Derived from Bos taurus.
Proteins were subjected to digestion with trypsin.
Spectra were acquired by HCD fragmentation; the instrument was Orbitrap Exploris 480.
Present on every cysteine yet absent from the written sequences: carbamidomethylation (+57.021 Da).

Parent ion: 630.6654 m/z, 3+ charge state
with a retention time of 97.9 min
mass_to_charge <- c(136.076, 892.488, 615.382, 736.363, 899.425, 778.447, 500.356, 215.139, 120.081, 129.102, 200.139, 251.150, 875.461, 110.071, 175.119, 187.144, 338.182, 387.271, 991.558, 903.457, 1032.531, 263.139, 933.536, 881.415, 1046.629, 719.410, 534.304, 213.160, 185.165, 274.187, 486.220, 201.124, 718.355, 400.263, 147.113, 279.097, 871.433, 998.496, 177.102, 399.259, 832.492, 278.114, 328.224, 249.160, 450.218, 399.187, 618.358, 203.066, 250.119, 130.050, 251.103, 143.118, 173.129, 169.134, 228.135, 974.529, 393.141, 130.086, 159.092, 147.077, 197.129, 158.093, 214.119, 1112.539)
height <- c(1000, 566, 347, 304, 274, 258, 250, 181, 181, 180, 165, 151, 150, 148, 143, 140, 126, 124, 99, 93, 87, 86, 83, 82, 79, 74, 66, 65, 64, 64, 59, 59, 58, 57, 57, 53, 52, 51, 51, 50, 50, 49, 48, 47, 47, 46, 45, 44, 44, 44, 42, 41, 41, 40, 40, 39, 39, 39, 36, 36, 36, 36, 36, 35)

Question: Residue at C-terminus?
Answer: Arginine (R)

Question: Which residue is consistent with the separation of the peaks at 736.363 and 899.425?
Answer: Spacing 163.062 -> tyrosine (Y), residue mass 163.063.

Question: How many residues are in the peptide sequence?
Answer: 16 residues in total.

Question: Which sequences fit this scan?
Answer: LHSPVSDYVNYDIIVR (near certain, 99%)

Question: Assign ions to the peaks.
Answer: Imm-H (110.07), Imm-Y (136.08), y1-NH3 (158.09), int PV-CO (169.13), y1 (175.12), int IV-CO (185.17), int PV (197.13), int SD (203.07), int IV (213.16), int VN (214.12), int NY-CO (250.12), int DY-CO (251.10), b2 (251.15), int YV (263.14), y2 (274.19), int NY (278.11), int DY (279.10), b3 (338.18), y3 (387.27), int NYD (393.14), int PVSD (399.19), b8²⁺ (450.22), y4 (500.36), b5 (534.30), y5 (615.38), b7-H2O (718.36), b7 (736.36), y6 (778.45), a8 (871.43), y7-NH3 (875.46), b8-H2O (881.42), y7 (892.49), b8 (899.43), y8-NH3 (974.53), y8 (991.56), b9 (998.50), b10 (1112.54)

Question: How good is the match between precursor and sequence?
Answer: Calculated m/z 630.6634 implies an error of +3.2 ppm.

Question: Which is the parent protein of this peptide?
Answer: Sphingosine 1-phosphate receptor 1 (S1PR1, Q5E9P3), residues 12 to 27.

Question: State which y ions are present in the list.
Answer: y1, y2, y3, y4, y5, y6, y7 and y8.

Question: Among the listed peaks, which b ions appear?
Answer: b2, b3, b5, b7, b8, b9 and b10.